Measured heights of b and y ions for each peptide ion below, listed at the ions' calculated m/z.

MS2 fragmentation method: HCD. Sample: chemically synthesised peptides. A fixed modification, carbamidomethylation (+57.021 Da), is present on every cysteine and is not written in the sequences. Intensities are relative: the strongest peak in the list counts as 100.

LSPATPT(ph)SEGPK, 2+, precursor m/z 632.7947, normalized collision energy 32
147.1128	27	y1
201.1234	21	b2
244.1656	4	y2
301.1870	15	y3
398.1678	6	y7²⁺
448.6917	10	y8²⁺
517.2617	29	y5
532.7366	100	y10²⁺
576.2526	7	y11²⁺
795.3284	47	y7
835.3597	8	b8
896.3761	34	y8
967.4132	19	y9
1064.4659	19	y10
1118.4766	3	b11

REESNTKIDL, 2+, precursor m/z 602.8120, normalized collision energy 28
247.1288	10	y2
360.2129	8	y3
415.1936	6	b3
423.2092	15	b7²⁺
479.7513	88	b8²⁺
488.3079	6	y4
537.2647	100	b9²⁺
616.2686	15	b5
717.3162	50	b6
845.4112	56	b7
958.4952	6	b8

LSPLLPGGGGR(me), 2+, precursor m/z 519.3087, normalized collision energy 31
201.1234	3	b2
257.6403	4	y6²⁺
298.1761	6	b3
314.1823	6	y7²⁺
411.2602	9	b4
417.2205	3	y5
419.2507	16	y9²⁺
462.7667	1	y10²⁺
514.2732	100	y6
524.3442	4	b5
627.3573	16	y7
740.4413	4	y8
837.4941	8	y9

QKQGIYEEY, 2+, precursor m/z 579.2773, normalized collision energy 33
182.0812	100	y1
257.1608	4	b2
311.1237	9	y2
385.2194	5	b3
440.1664	4	y3
442.2408	3	b4
555.3250	5	b5
603.2297	3	y4
716.3137	5	y5
847.4308	9	b7
976.4734	7	b8
1029.4888	4	y8

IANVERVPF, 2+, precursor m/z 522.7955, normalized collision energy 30
166.0863	7	y1
185.1284	47	b2
263.1390	72	y2
299.1714	27	b3
342.1954	5	b6²⁺
362.2074	3	y3
373.7134	2	y6²⁺
391.7296	2	b7²⁺
398.2398	3	b4
430.7349	3	y7²⁺
440.2560	2	b8²⁺
466.2534	2	y8²⁺
518.3085	13	y4
647.3511	66	y5
683.3835	15	b6
746.4196	32	y6
782.4519	35	b7
860.4625	100	y7
931.4996	52	y8

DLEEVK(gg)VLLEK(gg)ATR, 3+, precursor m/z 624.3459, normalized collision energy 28
175.1190	9	y1
229.1183	62	b2
276.1666	14	y2
295.1745	4	y4²⁺
347.2037	20	y3
358.1609	26	b3
359.6957	8	y5²⁺
414.7085	2	b6²⁺
416.2378	30	y6²⁺
464.2427	1	b7²⁺
472.7798	16	y7²⁺
487.2035	22	b4
520.7848	3	b8²⁺
522.3140	8	y8²⁺
577.3268	2	b9²⁺
586.2719	9	b5
589.3416	31	y4
643.3830	58	y9²⁺
692.9172	48	y10²⁺
718.3842	55	y5
757.4385	53	y11²⁺
762.9171	1	b11²⁺
821.9598	100	y12²⁺
828.4098	7	b6
831.4683	48	y6
927.4782	13	b7
944.5524	30	y7
1040.5623	12	b8
1043.6207	15	y8
1153.6464	2	b9
1285.7587	2	y9

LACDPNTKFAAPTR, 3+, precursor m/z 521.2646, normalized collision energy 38
175.1190	16	y1
185.1284	26	b2
187.1133	2	y3²⁺
276.1666	3	y2
345.1591	4	b3
373.2194	30	y3
395.7321	3	y7²⁺
444.2565	27	y4
446.2560	3	y8²⁺
460.1860	2	b4
503.2774	11	y9²⁺
515.2936	52	y5
551.8038	80	y10²⁺
609.3173	7	y11²⁺
662.3621	100	y6
689.3326	11	y12²⁺
724.8512	13	y13²⁺
790.4570	32	y7
891.5047	31	y8
1005.5476	12	y9
1102.6003	32	y10
1217.6273	5	y11

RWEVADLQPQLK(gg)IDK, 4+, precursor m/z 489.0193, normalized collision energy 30
147.1128	7	y1
236.6188	2	b3²⁺
262.1397	9	y2
343.1877	7	b2
365.7265	1	y5²⁺
375.2238	9	y3
379.1850	1	b6²⁺
435.7271	1	b7²⁺
472.2303	100	b3
478.2822	55	y7²⁺
542.3115	3	y8²⁺
571.2987	56	b4
598.8535	1	y9²⁺
617.3617	12	y4
642.3358	9	b5
656.3670	1	y10²⁺
691.8856	3	y11²⁺
730.4457	13	y5
757.3628	31	b6
858.5043	5	y6
870.4468	7	b7
955.5571	77	y7
998.5054	2	b8
1083.6157	1	y8